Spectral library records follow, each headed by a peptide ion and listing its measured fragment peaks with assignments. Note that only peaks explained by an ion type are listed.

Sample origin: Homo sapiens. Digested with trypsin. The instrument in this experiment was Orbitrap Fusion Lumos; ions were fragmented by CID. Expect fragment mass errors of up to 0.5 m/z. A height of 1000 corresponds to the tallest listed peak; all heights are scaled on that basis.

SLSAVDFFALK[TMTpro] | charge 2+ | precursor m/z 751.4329
451.36|465 <y1>
452.27|20 <y1 13C>
458.26|23 <b5>
564.41|259 <y2>
565.43|19 <y2 13C>
573.31|24 <b6>
635.47|249 <y3>
636.54|46 <y3 13C>
651.33|25 <y9++>
702.31|46 <b7-H2O>
720.34|67 <b7>
742.40|1000 <precursor-H2O++>
782.52|156 <y4>
783.52|13 <y4 13C>
849.34|58 <b8-H2O>
867.36|82 <b8>
868.39|13 <b8 13C>
920.40|111 <b9-H2O>
921.31|20 <b9-H2O 13C>
929.55|64 <y5>
938.39|108 <b9>
939.43|20 <b9 13C>
1033.53|118 <b10-H2O>
1044.60|111 <y6>
1045.63|18 <y6 13C>
1051.58|162 <b10>
1052.53|33 <b10 13C>
Conf.: confident, 99%

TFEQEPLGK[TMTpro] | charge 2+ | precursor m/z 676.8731
359.81|43 <y4++>
378.20|28 <b3>
451.41|78 <y1>
489.20|32 <b4-NH3>
506.20|41 <b4>
507.21|18 <b4 13C>
508.33|155 <y2>
509.36|16 <y2 13C>
552.76|32 <y7++>
607.32|24 <a5>
617.25|98 <b5-H2O>
621.37|28 <y3>
622.29|11 <y3 13C>
635.29|489 <b5>
636.15|85 <b5 13C>
668.05|114 <precursor-H2O++>
718.48|1000 <y4>
719.47|107 <y4 13C>
845.38|73 <b7>
846.49|17 <b7 13C>
847.55|91 <y5>
848.48|20 <y5 13C>
902.38|34 <b8>
975.62|25 <y6>
Conf.: confident, 99%